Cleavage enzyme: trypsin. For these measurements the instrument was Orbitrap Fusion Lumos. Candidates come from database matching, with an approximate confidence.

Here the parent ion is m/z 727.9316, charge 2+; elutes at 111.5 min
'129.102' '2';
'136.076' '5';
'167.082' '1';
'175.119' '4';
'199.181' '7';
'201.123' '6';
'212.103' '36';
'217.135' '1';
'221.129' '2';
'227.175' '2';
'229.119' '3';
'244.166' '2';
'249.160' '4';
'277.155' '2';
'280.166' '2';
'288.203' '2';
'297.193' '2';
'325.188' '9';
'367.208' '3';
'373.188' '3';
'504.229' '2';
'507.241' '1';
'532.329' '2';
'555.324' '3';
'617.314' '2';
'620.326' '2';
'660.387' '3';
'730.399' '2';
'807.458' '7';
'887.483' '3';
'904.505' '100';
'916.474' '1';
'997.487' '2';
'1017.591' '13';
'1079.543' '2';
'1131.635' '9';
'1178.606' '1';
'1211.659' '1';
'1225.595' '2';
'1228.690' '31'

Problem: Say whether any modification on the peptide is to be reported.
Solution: None.

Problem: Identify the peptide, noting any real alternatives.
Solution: IIPNIPFQMLLR
How sure: high, 99%
Alternatives: none

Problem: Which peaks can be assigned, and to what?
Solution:
175.119	y1
199.181	a2
212.103	PN internal
227.175	b2
288.203	y2
325.188	IPN internal
373.188	PFQ internal
504.229	PFQM internal
532.329	y4
617.314	PFQML internal
660.387	y5
730.399	PFQMLL internal
807.458	y6
887.483	y7-17
904.505	y7
1017.591	y8
1131.635	y9
1211.659	y10-17
1228.690	y10